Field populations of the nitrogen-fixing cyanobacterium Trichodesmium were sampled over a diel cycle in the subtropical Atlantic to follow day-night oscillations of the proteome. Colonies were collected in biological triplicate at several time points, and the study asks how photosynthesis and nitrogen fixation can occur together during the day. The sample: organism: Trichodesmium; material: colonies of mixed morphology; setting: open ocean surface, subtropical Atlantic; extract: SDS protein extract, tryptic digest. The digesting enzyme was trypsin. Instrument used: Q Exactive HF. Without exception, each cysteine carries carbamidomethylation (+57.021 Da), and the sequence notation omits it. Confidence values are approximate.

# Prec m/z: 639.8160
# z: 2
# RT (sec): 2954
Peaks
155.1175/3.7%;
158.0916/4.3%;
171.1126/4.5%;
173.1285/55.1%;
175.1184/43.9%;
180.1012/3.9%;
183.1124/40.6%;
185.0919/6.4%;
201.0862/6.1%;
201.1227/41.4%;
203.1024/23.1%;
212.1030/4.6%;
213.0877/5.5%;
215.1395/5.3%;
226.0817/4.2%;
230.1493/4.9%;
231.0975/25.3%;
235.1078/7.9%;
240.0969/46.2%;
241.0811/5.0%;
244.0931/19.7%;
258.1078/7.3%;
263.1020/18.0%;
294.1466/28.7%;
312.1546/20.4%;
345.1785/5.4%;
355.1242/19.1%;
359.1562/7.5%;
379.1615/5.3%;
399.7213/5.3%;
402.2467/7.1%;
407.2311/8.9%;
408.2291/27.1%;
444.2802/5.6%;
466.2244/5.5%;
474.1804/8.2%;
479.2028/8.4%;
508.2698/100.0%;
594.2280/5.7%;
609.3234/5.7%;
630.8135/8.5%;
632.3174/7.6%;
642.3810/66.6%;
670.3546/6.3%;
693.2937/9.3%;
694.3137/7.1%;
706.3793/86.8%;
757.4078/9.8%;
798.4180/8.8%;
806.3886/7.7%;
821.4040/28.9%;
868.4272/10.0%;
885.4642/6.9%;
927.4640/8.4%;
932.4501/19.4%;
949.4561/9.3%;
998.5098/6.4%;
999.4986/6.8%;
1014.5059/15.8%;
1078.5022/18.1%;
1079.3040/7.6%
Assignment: VTEQDPTTLM(ox)K, probability 0.99
Theoretical neutral mass: 1277.6173 Da | Precursor mass error: +0.1 ppm | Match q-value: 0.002 | Neutral mass: 1277.617 Da | Residues whose order the peaks leave open: V1-T2, M10-K11
Peak identities: y4 at 508.2698; y6 at 706.3793; y6-CH4SO at 642.3810; a2 at 173.1285; internal-EQ-H2O at 240.0969; b2 at 201.1227; b2-H2O at 183.1124; y7 at 821.4040; y2 at 294.1466; internal-TE at 231.0975; internal-TT at 203.1024; b3-H2O at 312.1546; internal-QD at 244.0931; y9 at 1078.5022; y9-CH4SO at 1014.5059; y7-CH4SO at 757.4078; y8 at 949.4561; y3 at 407.2311; parent-H2O 2+ at 630.8135; internal-TEQD at 474.1804; internal-TEQ at 359.1562; internal-EQ at 258.1078; y8-CH4SO at 885.4642; internal-DP-CO at 185.0919; y5 at 609.3234; y4-CH4SO at 444.2802; internal-DP at 213.0877; y8-H2O 2+ at 466.2244; y6-NH3 2+ at 345.1785; internal-TL at 215.1395; y2-CH4SO at 230.1493